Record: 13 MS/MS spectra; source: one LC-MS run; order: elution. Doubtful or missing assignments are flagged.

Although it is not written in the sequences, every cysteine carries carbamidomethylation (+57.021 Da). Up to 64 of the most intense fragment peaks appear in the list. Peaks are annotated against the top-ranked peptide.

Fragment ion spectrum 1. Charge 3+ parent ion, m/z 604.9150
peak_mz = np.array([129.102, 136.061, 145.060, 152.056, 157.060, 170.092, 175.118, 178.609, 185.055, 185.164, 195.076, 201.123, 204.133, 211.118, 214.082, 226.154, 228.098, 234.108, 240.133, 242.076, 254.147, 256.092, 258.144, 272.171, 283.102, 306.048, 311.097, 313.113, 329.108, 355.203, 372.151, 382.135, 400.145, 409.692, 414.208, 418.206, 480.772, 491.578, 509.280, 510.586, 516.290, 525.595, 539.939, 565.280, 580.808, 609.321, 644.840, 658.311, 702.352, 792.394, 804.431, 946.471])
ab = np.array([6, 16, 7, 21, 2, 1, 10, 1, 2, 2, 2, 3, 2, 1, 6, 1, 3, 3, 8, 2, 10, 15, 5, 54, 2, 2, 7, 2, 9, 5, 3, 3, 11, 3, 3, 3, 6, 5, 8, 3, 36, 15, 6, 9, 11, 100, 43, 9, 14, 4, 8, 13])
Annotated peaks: 175.118 (y1 +R), 272.171 (y2 +P), 565.280 (y10++), 658.311 (y12++ +GE), 145.060 (b2 +SG), 509.280 (y5-H3PO4), 804.431 (y8-H3PO4), 480.772 (y9-H3PO4++), 516.290 (y10-H3PO4++), 580.808 (y11-H3PO4++), 609.321 (y12-H3PO4++), 644.840 (y13-H3PO4++), 702.352 (y14-H3PO4++), 214.082 (b3-H3PO4), 329.108 (b4-H3PO4), 400.145 (b5-H3PO4), 414.208 (int. GEAR)
Suggested sequence: SGS(ph)DAGEARPPTPAS(ph)PR
Certainty: good
Lower-ranked matches: S(ph)GSDAGEARPPTPAS(ph)PR [speculative]
The fragments leave the site open.
Elemental formula: C67H111N23O32P2 | Order not shown by the fragments: S1-G2, S3-A5, G6-E7, A8-S15

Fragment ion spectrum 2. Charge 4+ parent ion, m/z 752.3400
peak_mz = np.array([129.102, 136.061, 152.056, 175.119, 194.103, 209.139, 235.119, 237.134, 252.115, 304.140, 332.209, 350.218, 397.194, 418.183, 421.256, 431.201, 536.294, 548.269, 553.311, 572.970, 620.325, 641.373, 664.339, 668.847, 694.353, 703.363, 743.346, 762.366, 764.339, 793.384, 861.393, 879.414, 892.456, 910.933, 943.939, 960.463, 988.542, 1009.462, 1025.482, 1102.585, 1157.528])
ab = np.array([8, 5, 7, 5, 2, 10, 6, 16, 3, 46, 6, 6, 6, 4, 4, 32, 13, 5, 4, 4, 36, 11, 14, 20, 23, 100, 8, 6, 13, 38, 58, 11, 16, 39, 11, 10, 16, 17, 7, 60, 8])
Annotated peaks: nothing assigned
Suggested sequence: unassigned

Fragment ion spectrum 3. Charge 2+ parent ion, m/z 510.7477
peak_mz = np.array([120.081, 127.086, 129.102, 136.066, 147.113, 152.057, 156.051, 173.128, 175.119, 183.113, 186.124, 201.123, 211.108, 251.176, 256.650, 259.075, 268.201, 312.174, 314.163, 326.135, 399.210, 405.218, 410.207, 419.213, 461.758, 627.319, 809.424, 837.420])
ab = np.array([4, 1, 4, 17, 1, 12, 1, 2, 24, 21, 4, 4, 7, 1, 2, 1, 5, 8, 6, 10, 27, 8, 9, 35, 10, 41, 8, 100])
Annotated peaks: 175.119 (y1 +R), 312.174 (y2 +H), 399.210 (y3 +S), 256.650 (y4++ +L), 627.319 (y5 +D), 314.163 (y5++), 809.424 (y7-H3PO4), 405.218 (y7-H3PO4++), 183.113 (b2-H3PO4), 461.758 (precursor-H3PO4++), 173.128 (int. LS-CO), 201.123 (int. LS)
Suggested sequence: LS(ph)LDLSHR
Certainty: firm
Elemental formula: C40H70N13O16P | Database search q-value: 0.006 | Order not shown by the fragments: L1-L3

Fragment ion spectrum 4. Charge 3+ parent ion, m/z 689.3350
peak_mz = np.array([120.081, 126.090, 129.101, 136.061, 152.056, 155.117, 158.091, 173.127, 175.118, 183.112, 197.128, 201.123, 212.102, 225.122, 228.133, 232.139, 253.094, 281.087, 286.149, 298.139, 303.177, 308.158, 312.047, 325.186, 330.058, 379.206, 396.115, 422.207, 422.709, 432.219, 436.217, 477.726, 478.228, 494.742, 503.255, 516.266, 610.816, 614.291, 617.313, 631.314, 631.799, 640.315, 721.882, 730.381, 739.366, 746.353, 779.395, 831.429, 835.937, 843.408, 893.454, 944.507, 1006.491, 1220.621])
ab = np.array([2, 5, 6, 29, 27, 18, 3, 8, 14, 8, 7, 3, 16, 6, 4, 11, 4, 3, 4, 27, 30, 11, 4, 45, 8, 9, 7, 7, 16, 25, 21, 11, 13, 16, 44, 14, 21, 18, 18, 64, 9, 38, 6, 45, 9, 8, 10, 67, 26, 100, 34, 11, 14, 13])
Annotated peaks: 175.118 (y1 +R), 303.177 (y2 +Q), 432.219 (y3 +E), 503.255 (y4 +A), 631.314 (y5 +Q), 730.381 (y6 +V), 831.429 (y7 +T), 944.507 (y8 +L), 721.882 (y13++), 779.395 (y14++ +D), 835.937 (y15++ +L), 893.454 (y16++ +D), 281.087 (b2 +S(ph)L), 396.115 (b3 +D), 158.091 (y1-NH3), 286.149 (y2-NH3), 614.291 (y5-NH3), 183.112 (b2-H3PO4), 298.139 (b3-H3PO4), 739.366 (b7-H3PO4), 253.094 (a2), 173.127 (int. TV-CO), 201.123 (int. TV), 228.133 (int. VQ)
Suggested sequence: S(ph)LDLDRGPSTLTVQAEQR
Certainty: firm
Elemental formula: C82H141N26O34P | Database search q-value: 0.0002 | Order not shown by the fragments: S1-L2, R6-T10

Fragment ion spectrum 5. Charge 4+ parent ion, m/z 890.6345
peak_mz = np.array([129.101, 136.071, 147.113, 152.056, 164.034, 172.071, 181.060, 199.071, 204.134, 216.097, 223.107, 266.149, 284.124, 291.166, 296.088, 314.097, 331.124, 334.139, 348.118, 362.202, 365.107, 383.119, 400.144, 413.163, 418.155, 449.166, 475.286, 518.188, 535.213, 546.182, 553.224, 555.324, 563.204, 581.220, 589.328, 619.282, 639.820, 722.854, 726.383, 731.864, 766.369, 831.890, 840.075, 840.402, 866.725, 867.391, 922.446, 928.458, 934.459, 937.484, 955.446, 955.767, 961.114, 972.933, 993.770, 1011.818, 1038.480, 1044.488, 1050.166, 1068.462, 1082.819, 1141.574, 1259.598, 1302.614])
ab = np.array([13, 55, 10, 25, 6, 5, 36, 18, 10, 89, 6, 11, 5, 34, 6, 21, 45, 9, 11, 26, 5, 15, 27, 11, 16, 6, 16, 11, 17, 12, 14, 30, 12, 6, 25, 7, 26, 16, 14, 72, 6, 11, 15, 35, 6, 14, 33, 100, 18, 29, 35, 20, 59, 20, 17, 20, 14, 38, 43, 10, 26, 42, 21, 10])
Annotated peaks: 147.113 (y1 +K), 204.134 (y2 +G), 291.166 (y3 +S), 362.202 (y4 +A), 475.286 (y5 +L), 589.328 (y6 +N), 726.383 (y7 +H), 1141.574 (y11), 639.820 (y12++ +H), 731.864 (y14++ +PS), 993.770 (y27+++), 216.097 (b2 +SQ), 331.124 (b3 +D), 418.155 (b4 +S), 581.220 (b5 +Y), 129.101 (y1-H2O), 722.854 (y14-H2O++), 766.369 (y15-H3PO4++), 831.890 (y16-H3PO4++), 1259.598 (y24-H3PO4++), 199.071 (b2-NH3), 314.097 (b3-NH3), 400.144 (b4-H2O), 563.204 (b5-H2O), 553.224 (a5)
Suggested sequence: SQDSYPVS(ph)PRPFSSPSMS(ph)PSHGMNIHNLASGK
Certainty: fair
Lower-ranked matches: SQDSYPVSPRPFSS(ph)PSMS(ph)PSHGMNIHNLASGK [speculative]; SQDSYPVSPRPFS(ph)SPSMS(ph)PSHGMNIHNLASGK [speculative]
The fragments leave the site open.

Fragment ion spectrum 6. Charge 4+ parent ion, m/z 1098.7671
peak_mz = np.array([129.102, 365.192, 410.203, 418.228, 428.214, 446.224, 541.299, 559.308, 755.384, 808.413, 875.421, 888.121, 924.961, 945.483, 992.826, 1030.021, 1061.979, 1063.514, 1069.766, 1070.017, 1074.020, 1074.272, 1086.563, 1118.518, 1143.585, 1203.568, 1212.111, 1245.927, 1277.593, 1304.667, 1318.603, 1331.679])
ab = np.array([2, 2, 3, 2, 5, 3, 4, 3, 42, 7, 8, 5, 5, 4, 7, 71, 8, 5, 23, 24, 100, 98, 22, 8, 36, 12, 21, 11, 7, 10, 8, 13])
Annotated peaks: 755.384 (y7), 1277.593 (y11), 875.421 (y15++), 924.961 (y16++ +V), 1030.021 (y18++ +PL), 1086.563 (y19++ +L), 1143.585 (y20++ +N), 1212.111 (y21++ +H), 808.413 (y21+++), 446.224 (b5), 559.308 (b6 +L), 945.483 (b9 +KEE), 1203.568 (b11 +EE), 1318.603 (b12 +D), 1331.679 (y24-H3PO4++), 428.214 (b5-H2O), 541.299 (b6-H2O), 1061.979 (b20-H3PO4++), 1118.518 (b21-H3PO4++), 418.228 (a5), 1074.272 (precursor-H3PO4++++), 365.192 (int. IHN)
Suggested sequence: TGSSLLKEEEEDGQEGS(ph)IHNLPLVTSQRPFYDGPMPTPR
Certainty: good
Elemental formula: C186H292N51O68PS | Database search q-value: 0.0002 | Order not shown by the fragments: T1-L5, K7-E9, G13-I18, P22-L23, T25-R28, P29-D32, G33-R39

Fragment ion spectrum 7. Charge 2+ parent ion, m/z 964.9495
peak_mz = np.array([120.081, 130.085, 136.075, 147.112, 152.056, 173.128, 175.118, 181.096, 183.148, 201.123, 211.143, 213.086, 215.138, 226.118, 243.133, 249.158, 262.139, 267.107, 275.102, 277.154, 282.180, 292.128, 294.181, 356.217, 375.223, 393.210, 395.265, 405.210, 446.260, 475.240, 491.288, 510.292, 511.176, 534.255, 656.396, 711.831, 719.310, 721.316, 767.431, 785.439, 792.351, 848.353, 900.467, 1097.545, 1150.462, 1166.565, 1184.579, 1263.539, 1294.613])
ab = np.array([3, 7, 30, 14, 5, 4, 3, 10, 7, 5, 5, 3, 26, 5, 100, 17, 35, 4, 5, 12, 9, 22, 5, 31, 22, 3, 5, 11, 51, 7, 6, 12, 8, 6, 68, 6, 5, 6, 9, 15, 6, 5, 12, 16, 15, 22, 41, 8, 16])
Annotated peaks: 147.112 (y1 +K), 262.139 (y2 +D), 375.223 (y3 +L), 446.260 (y4 +A), 656.396 (y6 +PI), 785.439 (y7 +E), 900.467 (y8 +D), 243.133 (b2 +LE), 356.217 (b3 +I), 130.085 (y1-NH3), 767.431 (y7-H2O), 1097.545 (y10-H3PO4), 1184.579 (y11-H3PO4), 215.138 (a2), 183.148 (int. PI-CO), 211.143 (int. PI), 249.158 (int. IY-CO), 277.154 (int. IY), 282.180 (int. PIA), 292.128 (int. YQ), 395.265 (int. PIAL), 405.210 (int. IYQ), 510.292 (int. PIALD), 534.255 (int. EIYQ), 136.075 (Y immonium)
Suggested sequence: LEIYQSS(ph)QDEPIALDK
Certainty: good
Lower-ranked matches: LEIYQS(ph)SQDEPIALDK [speculative]
The fragments leave the site open.
Elemental formula: C81H130N19O33P | Order not shown by the fragments: L1-E2, Y4-Q8, P11-I12

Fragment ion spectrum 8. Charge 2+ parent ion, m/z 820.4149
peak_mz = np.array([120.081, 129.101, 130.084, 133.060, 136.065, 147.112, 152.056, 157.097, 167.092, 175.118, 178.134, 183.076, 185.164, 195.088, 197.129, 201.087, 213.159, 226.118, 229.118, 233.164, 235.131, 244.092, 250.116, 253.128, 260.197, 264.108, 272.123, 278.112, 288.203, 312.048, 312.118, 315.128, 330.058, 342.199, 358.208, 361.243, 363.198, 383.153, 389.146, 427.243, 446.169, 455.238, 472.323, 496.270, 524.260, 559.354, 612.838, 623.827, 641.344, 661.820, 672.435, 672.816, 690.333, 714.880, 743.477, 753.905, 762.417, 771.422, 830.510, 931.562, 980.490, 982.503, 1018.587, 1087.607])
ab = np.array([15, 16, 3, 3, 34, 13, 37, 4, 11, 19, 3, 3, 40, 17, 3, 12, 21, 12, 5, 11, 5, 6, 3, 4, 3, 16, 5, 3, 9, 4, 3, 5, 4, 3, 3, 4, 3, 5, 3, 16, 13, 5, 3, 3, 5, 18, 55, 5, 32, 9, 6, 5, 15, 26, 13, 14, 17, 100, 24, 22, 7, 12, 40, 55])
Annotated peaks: 175.118 (y1 +R), 288.203 (y2 +L), 472.323 (y4 +AI), 559.354 (y5 +S), 672.435 (y6 +L), 743.477 (y7 +A), 830.510 (y8 +S), 931.562 (y9 +T), 1018.587 (y10 +S), 661.820 (y12++ +HS(ph)), 690.333 (y13++ +G), 455.238 (b4), 1087.607 (y11-H3PO4), 612.838 (y12-H3PO4++), 641.344 (y13-H3PO4++), 714.880 (y14-H3PO4++), 524.260 (b5-H3PO4), 233.164 (a2), 427.243 (a4), 771.422 (precursor-H3PO4++), 167.092 (int. GH-CO), 195.088 (int. GH), 120.081 (F immonium)
Suggested sequence: LFGHS(ph)STSALSAILR
Certainty: firm
Elemental formula: C69H115N20O24P | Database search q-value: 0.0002 | Order not shown by the fragments: L1-F2, A12-I13

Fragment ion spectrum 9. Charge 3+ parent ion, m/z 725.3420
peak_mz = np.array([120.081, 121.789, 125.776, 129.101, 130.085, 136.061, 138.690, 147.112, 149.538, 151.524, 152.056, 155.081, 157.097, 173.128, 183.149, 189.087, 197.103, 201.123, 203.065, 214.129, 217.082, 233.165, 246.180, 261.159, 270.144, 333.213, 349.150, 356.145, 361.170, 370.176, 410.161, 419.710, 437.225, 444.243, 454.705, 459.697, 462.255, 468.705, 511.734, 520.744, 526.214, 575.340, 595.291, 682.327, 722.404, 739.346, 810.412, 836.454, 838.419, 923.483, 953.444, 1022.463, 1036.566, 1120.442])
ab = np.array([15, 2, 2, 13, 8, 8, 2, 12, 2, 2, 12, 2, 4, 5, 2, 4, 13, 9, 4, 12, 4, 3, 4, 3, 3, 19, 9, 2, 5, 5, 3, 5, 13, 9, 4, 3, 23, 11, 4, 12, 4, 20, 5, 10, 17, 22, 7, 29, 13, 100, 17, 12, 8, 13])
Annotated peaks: 147.112 (y1 +K), 246.180 (y2 +V), 333.213 (y3 +S), 462.255 (y4 +E), 575.340 (y5 +I), 722.404 (y6 +F), 836.454 (y7 +N), 923.483 (y8 +S), 1036.566 (y9 +L), 214.129 (b2 +GR), 468.705 (b10++), 526.214 (b11++ +D), 129.101 (y1-H2O), 130.085 (y1-NH3), 444.243 (y4-H2O), 197.103 (b2-NH3), 437.225 (b5-H3PO4), 595.291 (b7-H3PO4), 682.327 (b8-H3PO4), 739.346 (b9-H3PO4), 370.176 (b9-H3PO4++), 410.161 (b9-H2O++), 838.419 (b10-H3PO4), 419.710 (b10-H3PO4++), 459.697 (b10-H2O++), 953.444 (b11-H3PO4), 1120.442 (b12-H2O), 520.744 (b12-H3PO4++), 155.081 (int. PG), 157.097 (int. GV), 173.128 (int. SL-CO), 189.087 (int. TS), 201.123 (int. SL), 203.065 (int. DS), 217.082 (int. ES), 233.165 (int. FI-CO), 261.159 (int. FI), 349.150 (int. SNF), 120.081 (F immonium)
Suggested sequence: GRPGS(ph)GTSGVDSLSNFIESVK
Certainty: fair
Lower-ranked matches: GRPGSGTS(ph)GVDSLSNFIESVK [speculative]; GRPGSGT(ph)SGVDSLSNFIESVK [speculative]
The fragments leave the site open.

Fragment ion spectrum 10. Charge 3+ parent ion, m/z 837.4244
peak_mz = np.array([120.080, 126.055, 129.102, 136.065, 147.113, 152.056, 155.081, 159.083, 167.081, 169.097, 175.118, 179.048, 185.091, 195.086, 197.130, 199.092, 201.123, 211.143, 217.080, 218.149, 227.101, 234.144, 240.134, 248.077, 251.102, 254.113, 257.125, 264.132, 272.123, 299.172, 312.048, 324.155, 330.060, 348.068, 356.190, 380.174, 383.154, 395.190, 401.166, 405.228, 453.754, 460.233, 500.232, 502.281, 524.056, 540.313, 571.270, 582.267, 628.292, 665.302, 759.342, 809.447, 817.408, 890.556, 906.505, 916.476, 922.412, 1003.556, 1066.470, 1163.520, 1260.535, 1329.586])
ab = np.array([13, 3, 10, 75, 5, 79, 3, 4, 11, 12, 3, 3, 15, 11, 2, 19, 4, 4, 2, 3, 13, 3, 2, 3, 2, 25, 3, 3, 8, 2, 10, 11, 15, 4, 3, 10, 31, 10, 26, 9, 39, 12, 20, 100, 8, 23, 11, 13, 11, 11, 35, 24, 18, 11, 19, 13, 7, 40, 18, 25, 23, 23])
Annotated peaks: 147.113 (y1 +K), 218.149 (y2 +A), 540.313 (y5 +PPQ), 809.447 (y8 +PAT), 405.228 (y8++), 906.505 (y9 +P), 453.754 (y9++), 1003.556 (y10 +P), 502.281 (y10++), 201.123 (b2 +TV), 129.102 (y1-H2O), 817.408 (b8-H3PO4), 916.476 (b9-H3PO4), 324.155 (int. PEP), 395.190 (int. PAPE), 120.080 (F immonium)
Suggested sequence: TVSFS(ph)AIEVVPAPEPPPATPPQAK
Certainty: tentative
Lower-ranked matches: TVS(ph)FSAIEVVPAPEPPPATPPQAK [speculative]; T(ph)VSFSAIEVVPAPEPPPATPPQAK [speculative]
The fragments leave the site open.

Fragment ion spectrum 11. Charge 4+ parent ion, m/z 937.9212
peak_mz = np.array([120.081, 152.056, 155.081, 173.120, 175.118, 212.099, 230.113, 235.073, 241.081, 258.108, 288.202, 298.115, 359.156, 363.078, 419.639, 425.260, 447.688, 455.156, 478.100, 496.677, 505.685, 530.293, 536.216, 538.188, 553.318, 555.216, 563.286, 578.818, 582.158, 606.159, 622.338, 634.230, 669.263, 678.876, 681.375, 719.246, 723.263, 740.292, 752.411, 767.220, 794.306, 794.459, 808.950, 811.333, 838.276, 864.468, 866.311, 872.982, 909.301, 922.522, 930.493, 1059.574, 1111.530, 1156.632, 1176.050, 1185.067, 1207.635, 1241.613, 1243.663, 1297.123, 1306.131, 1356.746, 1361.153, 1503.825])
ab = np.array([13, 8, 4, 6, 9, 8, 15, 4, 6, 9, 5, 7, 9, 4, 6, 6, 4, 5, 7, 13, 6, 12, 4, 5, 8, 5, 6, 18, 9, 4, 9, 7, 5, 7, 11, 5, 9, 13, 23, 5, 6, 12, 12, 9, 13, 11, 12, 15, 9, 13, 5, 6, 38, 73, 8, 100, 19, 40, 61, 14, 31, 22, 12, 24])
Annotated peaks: nothing assigned
Suggested sequence: no confident match

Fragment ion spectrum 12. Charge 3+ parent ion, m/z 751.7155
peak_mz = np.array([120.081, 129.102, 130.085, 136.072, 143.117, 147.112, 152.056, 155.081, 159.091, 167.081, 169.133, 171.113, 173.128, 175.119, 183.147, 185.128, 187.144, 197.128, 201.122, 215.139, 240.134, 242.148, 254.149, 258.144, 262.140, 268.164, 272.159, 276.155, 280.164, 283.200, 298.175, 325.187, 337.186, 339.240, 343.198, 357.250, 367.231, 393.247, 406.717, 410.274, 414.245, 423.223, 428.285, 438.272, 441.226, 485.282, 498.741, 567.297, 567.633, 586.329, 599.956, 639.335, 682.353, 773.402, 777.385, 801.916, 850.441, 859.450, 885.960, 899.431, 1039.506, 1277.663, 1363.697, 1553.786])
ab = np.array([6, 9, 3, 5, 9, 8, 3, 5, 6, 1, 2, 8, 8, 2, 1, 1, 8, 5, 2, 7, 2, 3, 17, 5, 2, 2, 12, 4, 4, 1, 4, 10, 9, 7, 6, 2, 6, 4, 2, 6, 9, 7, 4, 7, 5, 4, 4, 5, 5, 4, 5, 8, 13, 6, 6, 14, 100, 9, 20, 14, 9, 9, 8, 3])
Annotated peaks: 147.112 (y1 +K), 276.155 (y2 +E), 423.223 (y3 +F), 1039.506 (y9), 1363.697 (y12 +PAR), 682.353 (y12++), 899.431 (y16++), 171.113 (b2 +GL), 272.159 (b3 +T), 129.102 (y1-H2O), 130.085 (y1-NH3), 258.144 (y2-H2O), 773.402 (y14-H3PO4++), 801.916 (y15-H3PO4++), 850.441 (y16-H3PO4++), 885.960 (y17-H3PO4++), 254.149 (b3-H2O), 367.231 (b4-H2O), 438.272 (b5-H2O), 143.117 (a2), 155.081 (int. PG), 185.128 (int. LA), 187.144 (int. LT-CO), 197.128 (int. LT-H2O), 215.139 (int. LT), 268.164 (int. PGL), 120.081 (F immonium)
Suggested sequence: GLTLAPGLS(ph)PARPLFGSDFEK
Certainty: firm
Elemental formula: C100H158N25O32P | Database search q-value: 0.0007 | Order not shown by the fragments: G1-L2, L4-A5, P6-S9, P10-R12, P13-D18

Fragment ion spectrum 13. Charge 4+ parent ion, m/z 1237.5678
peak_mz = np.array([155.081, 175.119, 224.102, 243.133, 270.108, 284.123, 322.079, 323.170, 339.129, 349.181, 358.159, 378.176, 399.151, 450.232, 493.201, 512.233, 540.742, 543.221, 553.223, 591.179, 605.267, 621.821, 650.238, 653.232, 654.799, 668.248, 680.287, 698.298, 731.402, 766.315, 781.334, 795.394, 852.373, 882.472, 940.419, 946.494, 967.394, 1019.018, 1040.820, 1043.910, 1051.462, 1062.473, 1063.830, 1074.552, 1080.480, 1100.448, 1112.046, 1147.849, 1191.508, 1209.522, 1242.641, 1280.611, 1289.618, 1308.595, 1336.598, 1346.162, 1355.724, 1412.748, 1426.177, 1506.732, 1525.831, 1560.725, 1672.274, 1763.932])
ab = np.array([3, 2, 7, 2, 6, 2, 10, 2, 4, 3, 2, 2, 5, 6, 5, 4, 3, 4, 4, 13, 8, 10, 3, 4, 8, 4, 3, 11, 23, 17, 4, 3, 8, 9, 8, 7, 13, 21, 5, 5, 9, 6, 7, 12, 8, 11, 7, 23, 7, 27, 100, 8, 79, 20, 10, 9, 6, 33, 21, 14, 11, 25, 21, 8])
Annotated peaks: nothing assigned
Suggested sequence: unidentified

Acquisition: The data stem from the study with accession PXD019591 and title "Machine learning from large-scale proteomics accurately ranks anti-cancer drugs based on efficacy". Biological source: Homo sapiens. Protease: trypsin. Which instrument? Q Exactive Plus.